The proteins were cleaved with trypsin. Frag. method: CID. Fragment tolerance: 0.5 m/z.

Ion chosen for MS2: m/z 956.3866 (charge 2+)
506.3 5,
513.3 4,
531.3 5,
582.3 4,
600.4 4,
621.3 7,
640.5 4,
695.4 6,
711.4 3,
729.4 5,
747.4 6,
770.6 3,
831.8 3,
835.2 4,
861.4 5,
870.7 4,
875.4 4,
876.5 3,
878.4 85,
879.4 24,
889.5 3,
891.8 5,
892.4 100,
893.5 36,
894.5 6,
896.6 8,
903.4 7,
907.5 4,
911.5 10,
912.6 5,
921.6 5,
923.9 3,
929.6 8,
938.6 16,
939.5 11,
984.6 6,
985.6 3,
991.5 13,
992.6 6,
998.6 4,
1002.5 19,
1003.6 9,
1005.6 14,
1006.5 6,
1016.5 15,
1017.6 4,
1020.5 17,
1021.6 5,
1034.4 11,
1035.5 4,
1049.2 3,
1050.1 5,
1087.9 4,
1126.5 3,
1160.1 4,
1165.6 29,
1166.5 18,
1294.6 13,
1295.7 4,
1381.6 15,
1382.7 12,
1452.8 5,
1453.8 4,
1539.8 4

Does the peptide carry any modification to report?
Yes. Mods: propionamide on C9, carbamidomethylation on C12 and carbamidomethylation on C14.

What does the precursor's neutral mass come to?
It is 1910.759 Da, since (m/z − 1.00728) × 2 gives that value.

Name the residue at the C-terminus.
Arginine, written R.

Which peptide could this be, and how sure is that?
ATAESASEC[+71.0371]LPC[+57.0215]DC[+57.0215]NGR
Est. probability: 90%

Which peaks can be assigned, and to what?
506.3 y4
621.3 y5
878.4 y7
991.5 y8
1165.6 y9
1294.6 y10
1381.6 y11
1452.8 y12
1539.8 y13
531.3 b6
747.4 b8
1034.4 b10
513.3 b6-H2O
600.4 b7-H2O
729.4 b8-H2O
903.4 b9-H2O
1016.5 b10-H2O
879.4 y7 iso1
992.6 y8 iso1
1017.6 b10-H2O iso1
1035.5 b10 iso1
1166.5 y9 iso1
1295.7 y10 iso1
1382.7 y11 iso1
1453.8 y12 iso1

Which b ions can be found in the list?
b6, b8 and b10.

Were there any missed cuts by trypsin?
None present.

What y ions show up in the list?
y4, y5, y7, y8, y9, y10, y11, y12 and y13.

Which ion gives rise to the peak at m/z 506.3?
What appears at m/z 506.3 is y4, namely the last 4 residues (CNGR), charge 1+.